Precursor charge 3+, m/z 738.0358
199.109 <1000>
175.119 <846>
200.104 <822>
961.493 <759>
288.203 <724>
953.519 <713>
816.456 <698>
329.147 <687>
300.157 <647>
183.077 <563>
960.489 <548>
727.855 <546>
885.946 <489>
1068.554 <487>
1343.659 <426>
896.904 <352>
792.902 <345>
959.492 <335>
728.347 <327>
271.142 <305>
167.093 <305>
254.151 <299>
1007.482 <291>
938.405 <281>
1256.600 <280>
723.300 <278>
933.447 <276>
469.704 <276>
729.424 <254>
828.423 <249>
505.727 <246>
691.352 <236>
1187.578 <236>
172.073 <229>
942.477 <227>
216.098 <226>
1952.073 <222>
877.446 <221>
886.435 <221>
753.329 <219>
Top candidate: AQEIDALQSSTN[Deamidated]HSLQAELR
Confidence: secure
Close rivals: none close
Matched intensity: 54% | Bond coverage: 12 of 19 | Precursor neutral mass: 2211.086 Da | Order not fixed by the main ion series: A1-Q2, L7-Q8, S9-T11, L15-E18
Assignments:
199.109 <1000> [n/a]
175.119 <846> [y1]
200.104 <822> [b2]
961.493 <759> [n/a]
288.203 <724> [y2]
953.519 <713> [y8]
816.456 <698> [y7]
329.147 <687> [b3]
300.157 <647> [y5-NH3^2+]
183.077 <563> [b2-NH3]
960.489 <548> [n/a]
727.855 <546> [y13-NH3^2+]
885.946 <489> [y16^2+]
1068.554 <487> [y9]
1343.659 <426> [y12]
896.904 <352> [n/a]
792.902 <345> [y14^2+]
959.492 <335> [n/a]
728.347 <327> [n/a]
271.142 <305> [n/a]
167.093 <305> [n/a]
254.151 <299> [n/a]
1007.482 <291> [n/a]
938.405 <281> [n/a]
1256.600 <280> [n/a]
723.300 <278> [n/a]
933.447 <276> [n/a]
469.704 <276> [n/a]
729.424 <254> [y6]
828.423 <249> [y15^2+]
505.727 <246> [n/a]
691.352 <236> [n/a]
1187.578 <236> [n/a]
172.073 <229> [n/a]
942.477 <227> [y17^2+]
216.098 <226> [int QS]
1952.073 <222> [n/a]
877.446 <221> [n/a]
886.435 <221> [n/a]
753.329 <219> [n/a]

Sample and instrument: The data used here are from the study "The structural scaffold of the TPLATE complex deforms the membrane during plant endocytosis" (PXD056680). The sample was sourced from Arabidopsis thaliana. Purified TPLATE complex crosslinked with DSSO in solution, reduced, alkylated, Trypsin/LysC digested; nanoLC on 50 cm μPAC C18 column, Orbitrap Fusion Lumos data-dependent acquisition with stepped HCD. Protein digestion was performed with trypsin.